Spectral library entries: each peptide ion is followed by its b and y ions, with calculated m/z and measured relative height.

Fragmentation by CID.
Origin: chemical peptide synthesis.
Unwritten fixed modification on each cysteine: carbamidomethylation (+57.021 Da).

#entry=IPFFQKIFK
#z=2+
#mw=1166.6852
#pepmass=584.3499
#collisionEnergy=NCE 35
"m/z (Th)","rel_int","ion"
"211.144","2","b2"
"294.181","3","y2"
"407.265","2","y3"
"479.281","17","y7^2"
"527.808","100","y8^2"
"535.360","2","y4"
"663.419","3","y5"
"761.434","3","b6"
"810.487","8","y6"
"874.519","3","b7"
"957.556","14","y7"
"1021.587","5","b8"
"1054.608","3","y8"

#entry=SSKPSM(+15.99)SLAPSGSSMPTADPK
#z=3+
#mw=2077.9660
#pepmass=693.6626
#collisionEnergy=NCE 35
"m/z (Th)","rel_int","ion"
"244.166","12","y2"
"303.166","4","b3"
"314.669","2","y6^2"
"359.193","3","y3"
"417.705","1","b8^2"
"430.230","1","y4"
"453.223","11","b9^2"
"487.251","2","b5"
"501.750","2","b10^2"
"531.277","2","y5"
"539.248","2","y11^2"
"545.266","4","b11^2"
"573.777","3","b12^2"
"587.774","100","y12^2"
"617.293","5","b13^2"
"623.293","15","y13^2"
"628.330","31","y6"
"634.286","2","b6"
"660.809","5","b14^2"
"679.835","4","y14^2"
"721.319","2","b7"
"726.329","14","b15^2"
"759.371","11","y7"
"774.855","2","b16^2"
"796.868","1","y16^2"
"834.403","9","b8"
"840.384","2","y17^2"
"846.403","9","y8"
"860.898","6","b18^2"
"888.911","4","y18^2"
"905.440","58","b9"
"918.411","45","b19^2"
"933.435","7","y9"
"952.958","2","y19^2"
"966.938","2","b20^2"
"990.456","7","y10"
"1077.488","2","y11"
"1174.541","19","y12"
"1245.578","2","y13"
"1451.651","2","b15"

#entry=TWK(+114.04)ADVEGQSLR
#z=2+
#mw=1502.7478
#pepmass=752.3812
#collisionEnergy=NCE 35
"m/z (Th)","rel_int","ion"
"288.203","8","y2"
"375.235","10","y3"
"472.727","2","b7^2"
"503.294","3","y4"
"530.272","49","b3"
"560.315","30","y5"
"601.309","15","b4"
"608.818","100","y10^2"
"689.358","35","y6"
"701.857","8","y11^2"
"716.336","11","b5"
"788.426","20","y7"
"815.405","13","b6"
"903.453","41","y8"
"944.447","14","b7"
"974.490","87","y9"
"1001.469","2","b8"
"1129.527","9","b9"
"1216.628","17","y10"
"1329.643","5","b11"

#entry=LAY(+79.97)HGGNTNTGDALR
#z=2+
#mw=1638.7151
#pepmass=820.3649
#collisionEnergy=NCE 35
"m/z (Th)","rel_int","ion"
"288.203","2","y2"
"359.240","39","y3"
"424.217","1","y8^2"
"428.158","22","b3"
"474.267","5","y4"
"481.239","2","y9^2"
"531.289","14","y5"
"538.260","2","y11^2"
"565.217","20","b4"
"606.789","53","y12^2"
"622.238","14","b5"
"632.336","18","y6"
"676.767","2","b13^2"
"679.260","11","b6"
"728.304","71","y13^2"
"733.309","3","b14^2"
"746.379","20","y7"
"763.823","15","y14^2"
"793.303","20","b7"
"847.427","17","y8"
"894.351","3","b8"
"961.470","11","y9"
"1008.393","11","b9"
"1018.491","35","y10"
"1075.513","100","y11"
"1109.441","3","b10"
"1166.463","3","b11"
"1212.572","31","y12"
"1281.490","42","b12"
"1352.527","5","b13"
"1455.601","1","y13"
"1465.611","14","b14"

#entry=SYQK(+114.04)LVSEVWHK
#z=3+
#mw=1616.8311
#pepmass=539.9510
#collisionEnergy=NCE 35
"m/z (Th)","rel_int","ion"
"235.629","1","y3^2"
"251.103","15","b2"
"284.172","5","y2"
"285.163","4","y4^2"
"311.153","2","b4^2"
"349.685","3","y5^2"
"367.695","5","b5^2"
"379.161","4","b3"
"393.201","35","y6^2"
"417.229","5","b6^2"
"442.735","16","y7^2"
"460.745","4","b7^2"
"470.251","22","y3"
"499.277","13","y8^2"
"525.267","14","b8^2"
"569.319","22","y4"
"574.801","4","b9^2"
"620.346","46","y9^2"
"621.299","15","b4"
"667.841","8","b10^2"
"684.375","100","y10^2"
"698.362","15","y5"
"734.383","30","b5"
"736.370","14","b11^2"
"765.907","6","y11^2"
"785.394","68","y6"
"833.452","13","b6"
"884.462","10","y7"
"920.484","1","b7"
"997.547","2","y8"
"1049.526","3","b8"

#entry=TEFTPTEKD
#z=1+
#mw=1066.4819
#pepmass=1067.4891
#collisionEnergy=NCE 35
"m/z (Th)","rel_int","ion"
"391.182","3","y3"
"479.214","3","b4"
"492.230","2","y4"
"576.266","5","b5"
"589.283","100","y5"
"677.314","2","b6"
"690.330","20","y6"
"806.357","19","b7"
"837.399","46","y7"
"934.452","11","b8"
"966.441","3","y8"

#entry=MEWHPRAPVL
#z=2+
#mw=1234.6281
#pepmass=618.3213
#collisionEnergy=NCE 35
"m/z (Th)","rel_int","ion"
"261.090","5","b2"
"328.223","2","y3"
"395.240","2","y7^2"
"399.260","4","y4"
"447.170","4","b3"
"488.280","25","y8^2"
"503.240","7","b8^2"
"552.801","43","y9^2"
"555.361","4","y5"
"584.229","30","b4"
"652.414","100","y6"
"789.473","18","y7"
"837.382","3","b6"
"908.420","4","b7"
"975.552","6","y8"
"1104.541","2","b9"

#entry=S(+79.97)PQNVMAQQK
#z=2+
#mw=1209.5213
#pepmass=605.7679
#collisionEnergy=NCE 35
"m/z (Th)","rel_int","ion"
"265.058","4","b2"
"275.171","12","y2"
"303.157","3","y5^2"
"352.692","3","y6^2"
"393.117","15","b3"
"403.230","28","y3"
"409.713","3","y7^2"
"474.267","100","y4"
"507.160","21","b4"
"522.269","22","y9^2"
"704.376","32","y6"
"737.269","11","b6"
"808.306","10","b7"
"818.419","67","y7"
"936.365","9","b8"
"946.477","3","y8"
"1064.423","11","b9"

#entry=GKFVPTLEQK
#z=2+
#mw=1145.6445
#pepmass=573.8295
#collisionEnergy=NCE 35
"m/z (Th)","rel_int","ion"
"186.124","10","b2"
"275.171","4","y2"
"315.684","9","b6^2"
"333.192","10","b3"
"404.214","10","y3"
"432.261","52","b4"
"517.298","2","y4"
"618.346","2","y5"
"715.398","100","y6"
"743.445","2","b7"
"814.467","25","y7"
"872.488","7","b8"
"961.535","43","y8"
"1000.546","4","b9"